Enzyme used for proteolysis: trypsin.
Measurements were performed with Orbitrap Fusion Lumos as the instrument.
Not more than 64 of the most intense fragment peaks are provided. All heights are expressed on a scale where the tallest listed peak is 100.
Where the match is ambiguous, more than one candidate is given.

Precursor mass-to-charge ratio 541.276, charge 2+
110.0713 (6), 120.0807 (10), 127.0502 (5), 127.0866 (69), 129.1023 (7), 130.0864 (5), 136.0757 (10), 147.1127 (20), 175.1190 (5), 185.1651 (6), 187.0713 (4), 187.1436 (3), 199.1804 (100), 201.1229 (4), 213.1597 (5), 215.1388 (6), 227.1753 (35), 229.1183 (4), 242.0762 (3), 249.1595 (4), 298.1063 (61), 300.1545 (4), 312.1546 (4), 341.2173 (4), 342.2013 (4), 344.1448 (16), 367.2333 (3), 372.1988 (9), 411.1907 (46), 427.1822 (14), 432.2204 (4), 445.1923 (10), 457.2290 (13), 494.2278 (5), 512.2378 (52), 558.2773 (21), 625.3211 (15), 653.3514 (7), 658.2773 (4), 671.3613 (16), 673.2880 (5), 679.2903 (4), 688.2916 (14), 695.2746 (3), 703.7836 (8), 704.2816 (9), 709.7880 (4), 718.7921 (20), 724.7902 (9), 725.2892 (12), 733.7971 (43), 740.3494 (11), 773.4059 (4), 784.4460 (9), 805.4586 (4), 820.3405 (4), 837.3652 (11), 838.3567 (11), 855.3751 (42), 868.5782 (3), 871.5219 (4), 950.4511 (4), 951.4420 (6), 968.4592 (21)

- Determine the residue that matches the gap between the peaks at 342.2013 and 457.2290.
  A difference of 115.0277 is observed; it matches aspartate (D), residue mass 115.0269.

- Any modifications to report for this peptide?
  Yes: trioxidation on C8.

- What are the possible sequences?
  ILDDLTLC[Trioxidation]K
Certainty: 90%
Other candidates: none close

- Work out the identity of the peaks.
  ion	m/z
y1-H2O	129.10
y1-NH3	130.09
y1	147.11
internal-LT-CO	187.14
a2	199.18
internal-LD-CO	201.12
internal-LT	215.14
b2	227.18
internal-LD	229.12
y2	298.11
b3	342.20
internal-LDD	344.14
y3	411.19
internal-DDLT	445.19
b4	457.23
y4-H2O	494.23
y4	512.24
y5	625.32
b6-H2O	653.35
b6	671.36
y6	740.35
b7	784.45
y7-H2O	837.37
y7-NH3	838.36
y7	855.38
y8-H2O	950.45
y8-NH3	951.44
y8	968.46

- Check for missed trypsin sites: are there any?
  No, none.

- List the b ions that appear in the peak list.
  b2, b3, b4, b6 and b7.